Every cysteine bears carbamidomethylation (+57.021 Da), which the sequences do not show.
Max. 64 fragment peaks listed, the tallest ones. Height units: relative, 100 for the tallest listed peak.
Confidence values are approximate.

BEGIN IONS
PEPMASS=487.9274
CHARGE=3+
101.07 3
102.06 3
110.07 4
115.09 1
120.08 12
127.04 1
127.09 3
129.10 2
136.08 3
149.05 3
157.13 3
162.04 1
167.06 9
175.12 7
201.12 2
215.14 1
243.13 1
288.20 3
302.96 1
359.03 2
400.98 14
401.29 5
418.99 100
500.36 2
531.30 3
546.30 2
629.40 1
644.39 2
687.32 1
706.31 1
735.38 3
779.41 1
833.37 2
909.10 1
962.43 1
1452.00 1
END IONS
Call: RFLEDGDEVILR
Confidence in the match: very strong
Alternative assignments: none close
Monoisotopic mass: 1460.7623 Da; Share of listed intensity explained: 19%; Bonds covered: 6 of 11; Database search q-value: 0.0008; Precursor neutral mass: 1460.760 Da; Order not shown by the fragments: R1-E4, D5-D7
Ion assignments: 102.06 = immonium E | 120.08 = immonium F | 175.12 = y1 | 288.20 = y2 | 401.29 = y3 | 500.36 = y4 | 546.30 = b4 | 629.40 = y5 | 833.37 = b7 | 962.43 = b8

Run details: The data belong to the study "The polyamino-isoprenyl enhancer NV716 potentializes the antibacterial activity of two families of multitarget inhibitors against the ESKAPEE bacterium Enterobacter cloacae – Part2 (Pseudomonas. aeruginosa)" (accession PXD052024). The sample comes from Pseudomonas aeruginosa BWHPSA046. Experimental condition: strain: PAO1; material: total cell lysate; extract: streptavidin enrichment of desthiobiotin-clicked proteins. Enzyme used for proteolysis: trypsin. Instrument: Q Exactive Plus. The peak lists were processed by MaxQuant, which moves fragments of known charge to their 1+ m/z.